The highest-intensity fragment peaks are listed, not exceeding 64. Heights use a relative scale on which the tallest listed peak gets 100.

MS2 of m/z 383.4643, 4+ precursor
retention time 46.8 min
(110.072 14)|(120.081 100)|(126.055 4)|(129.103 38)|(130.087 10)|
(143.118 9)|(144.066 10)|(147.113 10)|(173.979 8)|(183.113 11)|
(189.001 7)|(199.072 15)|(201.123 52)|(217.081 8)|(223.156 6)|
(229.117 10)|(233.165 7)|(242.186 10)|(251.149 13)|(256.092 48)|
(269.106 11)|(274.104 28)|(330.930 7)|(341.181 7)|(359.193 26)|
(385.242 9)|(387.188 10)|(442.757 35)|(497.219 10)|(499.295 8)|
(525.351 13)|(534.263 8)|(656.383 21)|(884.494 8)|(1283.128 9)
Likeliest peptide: DTGIFLDLMHLKK (prob. 99%)
Calculated mass: 1529.8276 Da
Cleavages seen: 9 of 12
Residues the ladder does not order: D1-T2, H10-K12
Peaks accounted for:
H immonium 110.072
F immonium 120.081
y1-H2O 129.103
y1-NH3 130.087
y1 147.113
b2-H2O 199.072
internal-LD-CO 201.123
b2 217.081
internal-HL-CO 223.156
internal-LD 229.117
internal-LK 242.186
internal-HL 251.149
b3-H2O 256.092
internal-MH 269.106
b3 274.104
a4 359.193
y6^2+ 385.242
b4 387.188
y7^2+ 442.757
internal-DLMH 497.219
y8^2+ 499.295
y4 525.351
b5 534.263
y5 656.383
y7 884.494

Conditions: The sample analysed here came from Homo sapiens. Proteolytic enzyme: trypsin. The method of fragmentation was HCD.